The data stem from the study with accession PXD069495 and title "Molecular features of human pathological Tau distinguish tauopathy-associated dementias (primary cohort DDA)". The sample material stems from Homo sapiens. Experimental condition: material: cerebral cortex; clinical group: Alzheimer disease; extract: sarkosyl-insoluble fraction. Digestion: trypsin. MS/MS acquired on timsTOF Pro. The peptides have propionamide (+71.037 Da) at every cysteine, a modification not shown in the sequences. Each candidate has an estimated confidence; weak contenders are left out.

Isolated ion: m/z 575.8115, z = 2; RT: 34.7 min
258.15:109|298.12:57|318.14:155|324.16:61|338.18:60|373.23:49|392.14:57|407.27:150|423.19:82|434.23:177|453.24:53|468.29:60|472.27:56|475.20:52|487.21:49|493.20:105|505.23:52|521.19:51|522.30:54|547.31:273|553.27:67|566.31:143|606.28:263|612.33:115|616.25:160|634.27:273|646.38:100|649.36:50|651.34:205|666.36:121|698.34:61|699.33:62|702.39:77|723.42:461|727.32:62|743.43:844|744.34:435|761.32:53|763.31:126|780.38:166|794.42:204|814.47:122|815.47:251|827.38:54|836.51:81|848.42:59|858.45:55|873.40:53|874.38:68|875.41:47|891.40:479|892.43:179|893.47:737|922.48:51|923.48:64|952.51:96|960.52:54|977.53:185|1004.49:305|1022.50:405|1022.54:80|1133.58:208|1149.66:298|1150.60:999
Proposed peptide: KELEEDFIK
ID confidence: 99%
Backbone bonds with an ion: 8 of 8 | Source protein: Coactosin-like protein (COTL1, Q14019) | Residues: 118-126 | Taxon: Homo sapiens | Precursor neutral mass: 1149.608 Da | Order not fixed by the main ion series: none
Peak assignments:
- 407.27: y3 +FIK
- 522.30: y4 +D
- 651.34: y5 +E
- 780.38: y6 +E
- 893.47: y7 +L
- 1022.50: y8 +E
- 258.15: b2 +KE
- 744.34: b6
- 891.40: b7 +F
- 1004.49: b8 +I
- 727.32: b6-NH3
- 873.40: b7-H2O
- 874.38: b7-NH3
- 1150.60: parent
- 392.14: internal EDF
- 505.23: internal EDFI
- 521.19: internal EEDF